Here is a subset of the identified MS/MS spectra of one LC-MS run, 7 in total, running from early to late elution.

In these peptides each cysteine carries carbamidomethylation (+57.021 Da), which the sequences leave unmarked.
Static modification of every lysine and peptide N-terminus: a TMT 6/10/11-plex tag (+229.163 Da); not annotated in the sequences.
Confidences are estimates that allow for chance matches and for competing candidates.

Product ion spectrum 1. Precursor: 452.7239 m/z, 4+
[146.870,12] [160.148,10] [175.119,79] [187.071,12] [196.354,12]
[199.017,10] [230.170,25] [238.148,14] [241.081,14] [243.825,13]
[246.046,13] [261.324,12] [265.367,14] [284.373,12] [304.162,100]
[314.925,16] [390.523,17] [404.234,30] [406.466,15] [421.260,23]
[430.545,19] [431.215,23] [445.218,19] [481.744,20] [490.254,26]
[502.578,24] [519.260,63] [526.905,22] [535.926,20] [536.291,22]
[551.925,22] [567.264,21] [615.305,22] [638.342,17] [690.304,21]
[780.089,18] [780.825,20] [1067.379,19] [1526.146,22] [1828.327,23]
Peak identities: y1 = 175.119, internal-EG = 187.071, intact tag = 230.170, y2 = 304.162, b2 = 404.234, y11³⁺ = 430.545, b6²⁺ = 431.215, b7²⁺ = 481.744, b3 = 519.260, y10²⁺ = 567.264, b10-NH3²⁺ = 615.305, y6 = 690.304
Likeliest peptide: SSDREGTRAGEEER
Conf.: 99%
Modified residues: only the fixed ones; Monoisotopic mass: 1806.8659 Da; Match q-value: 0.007; From protein: LIM domain only protein 7 (LMO7, Q8WWI1); Stretches of unproven order: S1-S2, E5-G6, A9-E12

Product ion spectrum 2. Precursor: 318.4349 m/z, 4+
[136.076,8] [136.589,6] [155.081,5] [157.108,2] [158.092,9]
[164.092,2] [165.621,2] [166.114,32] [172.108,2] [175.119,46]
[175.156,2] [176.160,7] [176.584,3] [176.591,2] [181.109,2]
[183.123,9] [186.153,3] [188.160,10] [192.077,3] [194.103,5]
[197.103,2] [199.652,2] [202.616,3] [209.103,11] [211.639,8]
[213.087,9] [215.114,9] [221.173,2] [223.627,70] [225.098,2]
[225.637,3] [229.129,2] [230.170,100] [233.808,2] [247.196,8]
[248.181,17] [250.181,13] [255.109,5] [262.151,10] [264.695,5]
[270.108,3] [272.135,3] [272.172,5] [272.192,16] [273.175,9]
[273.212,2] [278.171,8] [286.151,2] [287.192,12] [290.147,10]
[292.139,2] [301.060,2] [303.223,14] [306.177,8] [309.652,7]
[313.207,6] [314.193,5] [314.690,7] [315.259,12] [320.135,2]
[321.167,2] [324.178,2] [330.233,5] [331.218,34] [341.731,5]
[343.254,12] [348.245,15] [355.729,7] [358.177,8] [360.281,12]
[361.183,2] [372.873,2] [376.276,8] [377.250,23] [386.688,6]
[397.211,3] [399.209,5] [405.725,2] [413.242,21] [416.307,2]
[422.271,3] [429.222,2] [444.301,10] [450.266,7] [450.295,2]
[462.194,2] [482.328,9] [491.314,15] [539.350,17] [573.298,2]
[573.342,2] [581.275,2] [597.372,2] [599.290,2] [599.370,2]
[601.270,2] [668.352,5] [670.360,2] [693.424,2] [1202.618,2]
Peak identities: y1-H2O = 157.108, y1-NH3 = 158.092, y2²⁺ = 166.114, y1 = 175.119, y3-NH3²⁺ = 215.114, y3²⁺ = 223.627, intact tag = 230.170, b2²⁺ = 250.181, internal-PGD = 270.108, y4-H2O²⁺ = 272.135, y5²⁺ = 309.652, y2-H2O = 313.207, y2-NH3 = 314.193, a1 = 315.259, y2 = 331.218, b1 = 343.254, b5²⁺ = 355.729, y6²⁺ = 358.177, y7²⁺ = 386.688, b6²⁺ = 413.242, y3-NH3 = 429.222, b2-NH3 = 482.328, b3-NH3 = 539.350, y5-NH3 = 601.270, b5-NH3 = 693.424
Likeliest peptide: LRGPGDDRR
Conf.: 99%
Modified residues: only the fixed ones; Monoisotopic mass: 1269.7105 Da; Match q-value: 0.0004; From protein: Apolipoprotein B receptor (APOBR, Q0VD83); Stretches of unproven order: none

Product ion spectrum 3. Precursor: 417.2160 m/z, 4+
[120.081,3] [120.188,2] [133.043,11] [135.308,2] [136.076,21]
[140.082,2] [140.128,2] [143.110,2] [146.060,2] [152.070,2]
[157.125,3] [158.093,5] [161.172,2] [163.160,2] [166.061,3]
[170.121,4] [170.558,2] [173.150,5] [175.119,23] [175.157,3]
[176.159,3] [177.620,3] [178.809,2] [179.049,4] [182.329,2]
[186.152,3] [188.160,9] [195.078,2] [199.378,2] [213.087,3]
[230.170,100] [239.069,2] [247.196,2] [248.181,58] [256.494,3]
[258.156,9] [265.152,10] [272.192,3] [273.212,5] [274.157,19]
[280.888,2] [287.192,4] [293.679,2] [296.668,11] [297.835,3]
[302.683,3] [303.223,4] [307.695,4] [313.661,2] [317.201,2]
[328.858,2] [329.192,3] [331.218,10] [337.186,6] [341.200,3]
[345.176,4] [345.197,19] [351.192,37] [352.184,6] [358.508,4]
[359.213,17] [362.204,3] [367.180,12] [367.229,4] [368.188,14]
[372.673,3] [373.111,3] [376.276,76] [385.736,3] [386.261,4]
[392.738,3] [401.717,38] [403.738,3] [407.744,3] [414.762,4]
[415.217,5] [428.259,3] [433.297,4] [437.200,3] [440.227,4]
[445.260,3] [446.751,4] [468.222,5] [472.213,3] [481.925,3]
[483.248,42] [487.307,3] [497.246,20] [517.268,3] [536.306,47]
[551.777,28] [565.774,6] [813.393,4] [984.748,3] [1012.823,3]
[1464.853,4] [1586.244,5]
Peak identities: Imm-C(cam) = 133.043, Imm-Y = 136.076, intact tag = 230.170, b3²⁺ = 293.679, a1 = 331.218, y3²⁺ = 337.186, b4²⁺ = 351.192, b1 = 359.213, y1 = 376.276, internal-ARDE = 472.213, b6²⁺ = 497.246, y2 = 536.306, b7²⁺ = 565.774, b5-NH3 = 813.393
Likeliest peptide: EARDEYHCK
Conf.: 99%
Modified residues: only the fixed ones; Monoisotopic mass: 1664.8346 Da; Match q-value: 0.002; From protein: Delta(14)-sterol reductase LBR (LBR, Q14739); Stretches of unproven order: A2-R3, E5-Y6

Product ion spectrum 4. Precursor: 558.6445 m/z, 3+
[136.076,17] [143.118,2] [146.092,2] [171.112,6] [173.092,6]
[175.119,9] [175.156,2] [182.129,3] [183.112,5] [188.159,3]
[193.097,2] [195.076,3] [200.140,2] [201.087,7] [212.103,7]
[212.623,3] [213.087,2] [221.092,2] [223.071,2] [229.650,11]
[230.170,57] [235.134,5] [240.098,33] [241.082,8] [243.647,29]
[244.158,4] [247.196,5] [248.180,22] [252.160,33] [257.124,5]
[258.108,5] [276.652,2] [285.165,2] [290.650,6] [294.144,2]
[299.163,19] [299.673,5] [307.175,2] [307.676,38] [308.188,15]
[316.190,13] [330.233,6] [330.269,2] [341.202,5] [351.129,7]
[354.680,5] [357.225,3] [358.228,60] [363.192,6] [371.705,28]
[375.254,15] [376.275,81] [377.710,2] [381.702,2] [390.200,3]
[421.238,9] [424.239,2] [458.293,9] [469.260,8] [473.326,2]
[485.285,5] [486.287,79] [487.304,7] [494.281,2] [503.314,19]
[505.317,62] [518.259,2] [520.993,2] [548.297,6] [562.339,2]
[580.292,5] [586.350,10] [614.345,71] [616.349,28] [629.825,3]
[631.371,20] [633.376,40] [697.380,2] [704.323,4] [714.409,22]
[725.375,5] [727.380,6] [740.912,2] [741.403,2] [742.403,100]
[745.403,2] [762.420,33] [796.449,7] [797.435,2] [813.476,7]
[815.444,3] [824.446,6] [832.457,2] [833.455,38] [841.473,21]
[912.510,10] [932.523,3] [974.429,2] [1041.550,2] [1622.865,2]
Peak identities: internal-VA-CO = 143.118, internal-VA = 171.112, internal-AE-CO = 173.092, internal-AE = 201.087, intact tag = 230.170, internal-EQ-H2O = 240.098, y2-H2O²⁺ = 244.158, internal-QQ = 257.124, internal-EQ = 258.108, y3-H2O²⁺ = 308.188, a1 = 330.233, b1 = 358.228, y1 = 376.275, a2 = 458.293, b2-NH3 = 469.260, b2 = 486.287, y2-H2O = 487.304, y2 = 505.317, a3 = 586.350, b3 = 614.345, y3-NH3 = 616.349, y3 = 633.376, a4 = 714.409, b4-NH3 = 725.375, b4 = 742.403, y4 = 762.420, a5 = 813.476, y5-H2O = 815.444, b5-NH3 = 824.446, y5 = 833.455, b5 = 841.473, b6 = 912.510, y6 = 932.523, b7 = 1041.550
Likeliest peptide: QQQQVAEQEK
Conf.: 99%
Modified residues: only the fixed ones; Monoisotopic mass: 1672.9150 Da; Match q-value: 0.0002; From protein: Apoptosis-stimulating of p53 protein 2 (TP53BP2, Q13625); Stretches of unproven order: none

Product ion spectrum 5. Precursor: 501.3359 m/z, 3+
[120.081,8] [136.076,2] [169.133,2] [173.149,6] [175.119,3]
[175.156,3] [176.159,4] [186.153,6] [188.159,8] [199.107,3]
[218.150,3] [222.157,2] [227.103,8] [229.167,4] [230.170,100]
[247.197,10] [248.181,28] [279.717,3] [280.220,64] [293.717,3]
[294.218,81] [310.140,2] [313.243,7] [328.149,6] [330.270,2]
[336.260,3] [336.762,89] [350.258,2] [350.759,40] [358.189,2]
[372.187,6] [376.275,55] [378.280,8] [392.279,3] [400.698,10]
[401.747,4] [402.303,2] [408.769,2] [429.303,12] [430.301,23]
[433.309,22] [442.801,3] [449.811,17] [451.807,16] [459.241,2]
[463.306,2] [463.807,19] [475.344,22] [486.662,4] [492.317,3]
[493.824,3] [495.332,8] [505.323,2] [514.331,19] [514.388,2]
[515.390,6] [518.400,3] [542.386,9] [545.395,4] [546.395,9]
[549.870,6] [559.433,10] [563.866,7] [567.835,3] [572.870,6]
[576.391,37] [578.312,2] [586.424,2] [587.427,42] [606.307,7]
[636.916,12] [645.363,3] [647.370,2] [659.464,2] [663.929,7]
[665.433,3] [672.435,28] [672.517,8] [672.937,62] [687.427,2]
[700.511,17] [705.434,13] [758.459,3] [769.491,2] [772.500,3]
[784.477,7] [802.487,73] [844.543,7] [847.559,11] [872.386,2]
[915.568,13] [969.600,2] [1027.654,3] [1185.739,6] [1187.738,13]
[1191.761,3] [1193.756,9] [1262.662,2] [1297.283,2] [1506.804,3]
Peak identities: intact tag = 230.170, b1²⁺ = 294.218, internal-PET-H2O = 310.140, internal-PET = 328.149, b2²⁺ = 350.759, y1 = 376.275, y5²⁺ = 401.747, b4²⁺ = 463.807, y2 = 475.344, precursor-H2O³⁺ = 495.332, b5-H2O²⁺ = 505.323, b5²⁺ = 514.331, a1 = 559.433, b6²⁺ = 563.866, y3 = 576.391, b1 = 587.427, a2 = 672.517, y4-H2O = 687.427, b2 = 700.511, y4 = 705.434, y5-H2O = 784.477, y5 = 802.487, y6 = 915.568, b5 = 1027.654
Likeliest peptide: KIPETVK
Conf.: 99%
Modified residues: only the fixed ones; Monoisotopic mass: 1500.9848 Da; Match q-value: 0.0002; From protein: Exocyst complex component 4 (EXOC4, Q96A65); Stretches of unproven order: none

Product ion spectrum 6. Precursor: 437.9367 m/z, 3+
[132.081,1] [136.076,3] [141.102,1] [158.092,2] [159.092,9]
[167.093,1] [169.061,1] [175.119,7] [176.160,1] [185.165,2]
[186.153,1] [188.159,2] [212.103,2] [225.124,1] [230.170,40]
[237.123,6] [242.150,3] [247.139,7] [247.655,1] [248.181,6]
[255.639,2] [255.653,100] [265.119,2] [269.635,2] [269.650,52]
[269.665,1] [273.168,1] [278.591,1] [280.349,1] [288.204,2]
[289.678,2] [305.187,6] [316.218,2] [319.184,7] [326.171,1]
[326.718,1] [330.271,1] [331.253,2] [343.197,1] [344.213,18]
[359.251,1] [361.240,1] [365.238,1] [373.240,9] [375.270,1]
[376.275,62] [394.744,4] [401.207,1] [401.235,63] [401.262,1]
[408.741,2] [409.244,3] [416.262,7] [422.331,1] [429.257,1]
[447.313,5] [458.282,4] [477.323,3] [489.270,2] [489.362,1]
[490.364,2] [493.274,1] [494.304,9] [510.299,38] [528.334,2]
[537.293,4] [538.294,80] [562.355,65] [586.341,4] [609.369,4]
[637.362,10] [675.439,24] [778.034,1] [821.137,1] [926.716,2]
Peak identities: Imm-W = 159.092, intact tag = 230.170, b3²⁺ = 269.650, y2-NH3²⁺ = 273.168, a1 = 316.218, b4²⁺ = 319.184, b1 = 344.213, y1-NH3 = 359.251, a2 = 373.240, y1 = 376.275, b2 = 401.235, a3 = 510.299, b3 = 538.294, y2 = 562.355, a4 = 609.369, b4 = 637.362, y3 = 675.439
Likeliest peptide: NGHVIWK
Conf.: 99%
Modified residues: only the fixed ones; Monoisotopic mass: 1310.7865 Da; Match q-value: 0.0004; From protein: Translation initiation factor IF-2, mitochondrial (MTIF2, P46199); Stretches of unproven order: none

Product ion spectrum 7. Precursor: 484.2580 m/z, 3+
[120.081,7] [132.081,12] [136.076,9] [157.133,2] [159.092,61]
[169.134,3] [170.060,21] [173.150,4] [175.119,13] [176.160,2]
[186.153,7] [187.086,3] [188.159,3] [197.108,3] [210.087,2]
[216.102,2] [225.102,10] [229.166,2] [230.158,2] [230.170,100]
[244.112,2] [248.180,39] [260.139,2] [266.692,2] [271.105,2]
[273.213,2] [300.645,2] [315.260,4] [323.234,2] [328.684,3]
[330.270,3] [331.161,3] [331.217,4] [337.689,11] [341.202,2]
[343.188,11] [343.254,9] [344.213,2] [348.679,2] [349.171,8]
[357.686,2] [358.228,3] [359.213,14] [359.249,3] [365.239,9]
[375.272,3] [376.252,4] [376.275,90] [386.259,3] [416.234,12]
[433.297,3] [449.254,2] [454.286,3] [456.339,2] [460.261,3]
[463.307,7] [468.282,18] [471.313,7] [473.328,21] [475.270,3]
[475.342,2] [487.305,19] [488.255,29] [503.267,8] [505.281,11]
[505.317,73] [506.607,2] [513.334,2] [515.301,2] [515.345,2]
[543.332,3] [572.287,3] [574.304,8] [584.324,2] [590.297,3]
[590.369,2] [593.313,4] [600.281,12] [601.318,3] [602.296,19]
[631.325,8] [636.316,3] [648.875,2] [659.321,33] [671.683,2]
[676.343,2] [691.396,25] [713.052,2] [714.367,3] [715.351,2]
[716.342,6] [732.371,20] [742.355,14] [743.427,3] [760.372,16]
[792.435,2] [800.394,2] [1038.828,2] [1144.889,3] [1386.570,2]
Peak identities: Imm-W = 159.092, intact tag = 230.170, a1 = 331.217, y3-NH3²⁺ = 337.689, b1 = 359.213, y1-NH3 = 359.249, y1 = 376.275, y5-H2O²⁺ = 416.234, a2 = 460.261, y2-H2O = 487.305, b2 = 488.255, y2 = 505.317, a3 = 574.304, b3 = 602.296, a4 = 631.325, b4 = 659.321, y3 = 691.396, a5 = 732.371, b5-H2O = 742.355, b5 = 760.372
Likeliest peptide: EENGTWEK
Conf.: 99%
Modified residues: only the fixed ones; Monoisotopic mass: 1449.7506 Da; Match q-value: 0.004; From protein: Protein SEC13 homolog (SEC13, P55735); Stretches of unproven order: none

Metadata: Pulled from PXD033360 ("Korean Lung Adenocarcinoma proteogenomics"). The biological material was derived from Homo sapiens. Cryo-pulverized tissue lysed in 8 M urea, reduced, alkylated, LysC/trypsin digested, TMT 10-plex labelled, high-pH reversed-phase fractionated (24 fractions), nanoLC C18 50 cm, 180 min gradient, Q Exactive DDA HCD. Sample details: material: lung tissue; clinical group: never-smoker lung adenocarcinoma without EGFR or ALK alteration; extract: tryptic peptides, high-pH reversed-phase fraction, global proteome; fraction: 17. Proteolysis was carried out with trypsin. These are HCD spectra acquired on Q Exactive.